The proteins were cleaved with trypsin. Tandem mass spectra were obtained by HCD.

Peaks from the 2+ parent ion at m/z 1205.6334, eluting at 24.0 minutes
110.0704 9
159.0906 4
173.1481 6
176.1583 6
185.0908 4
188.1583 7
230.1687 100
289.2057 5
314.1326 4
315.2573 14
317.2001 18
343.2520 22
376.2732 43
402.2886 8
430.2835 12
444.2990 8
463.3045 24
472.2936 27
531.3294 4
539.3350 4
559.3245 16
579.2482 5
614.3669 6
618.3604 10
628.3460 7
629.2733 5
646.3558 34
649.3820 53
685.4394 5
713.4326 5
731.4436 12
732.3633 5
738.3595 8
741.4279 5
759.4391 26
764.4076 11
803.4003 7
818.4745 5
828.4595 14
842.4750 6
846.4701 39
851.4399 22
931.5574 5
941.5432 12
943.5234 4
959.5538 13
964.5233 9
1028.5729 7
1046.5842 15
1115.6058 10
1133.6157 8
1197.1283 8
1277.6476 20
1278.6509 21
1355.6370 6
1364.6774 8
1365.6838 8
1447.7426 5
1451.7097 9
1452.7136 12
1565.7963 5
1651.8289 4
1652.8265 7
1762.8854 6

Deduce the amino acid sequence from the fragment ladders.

The precursor sits at m/z 1205.6334 with charge 2+, so the neutral mass is 2409.252 Da.

y ladder as read from the C-terminus, with water plus a proton (19.018) as the base:
y1 376.2732: +357.2554 = K(+229.16)
y2 463.3045: +87.0313 = S
y3 649.3820: +186.0775 = W
y4 764.4076: +115.0256 = D
y5 851.4399: +87.0323 = S
y6 964.5233: +113.0834 = L/I
y 1277.6476: +313.1243 = an open gap
y 1364.6774: +87.0298 = S
y 1451.7097: +87.0323 = S
y 1651.8289: +200.1192 = a gap (could be L/I + S, or T + V, in either order)
Subtracting the last y ion from MH+: 758.43 = an open gap

The b series goes from the N-terminus, and its starting value is a proton (1.007):
b1 343.2520: +342.2447 = L/I with the terminal +229.16
b2 472.2936: +129.0416 = E
b3 559.3245: +87.0309 = S
b4 646.3558: +87.0313 = S
b5 759.4391: +113.0833 = L/I
b6 846.4701: +87.0310 = S
b7 959.5538: +113.0837 = L/I
b8 1046.5842: +87.0304 = S
b9 1133.6157: +87.0315 = S

So far the sequence reads (+229.16)-LESSLSLSS(313.1243 Da)LSDWSK(+229.16), with masses in place of the unread parts. Read L as L or I.

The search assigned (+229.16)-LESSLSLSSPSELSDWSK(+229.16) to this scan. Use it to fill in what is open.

PSE weighs 313.127, for the gap of 313.1243.
The whole peptide comes to 2409.268 Da, against 2409.252 measured.

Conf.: confident, 99%
Fragment assignments: 230.17: cleaved tag; 649.38: y3; 376.27: y1; 846.47: b6; 646.36: b4; 472.29: b2; 759.44: b5; 463.30: y2; 343.25: b1; 851.44: y5; 1278.65: y9 isotope; 1277.65: y9; 559.32: b3; 1046.58: b8; 315.26: a1; 828.46: b6-H2O; 959.55: b7; 941.54: b7-H2O; 1452.71: y11 isotope; 731.44: a5; 764.41: y4; 618.36: a4; 1115.61: b9-H2O; 964.52: y6; 1451.71: y11; 444.30: a2; 1133.62: b9; 1365.68: y10 isotope; 1364.68: y10; 1197.13: parent-NH3++; 1652.83: y13 isotope; 628.35: b4-H2O; 1028.57: b8-H2O; 741.43: b5-H2O; 818.47: a6; 931.56: a7; 629.27: int(PSELSD); 531.33: a3; 159.09: Imm-W; 1651.83: y13; 314.13: int(PSE); 185.09: int(SP)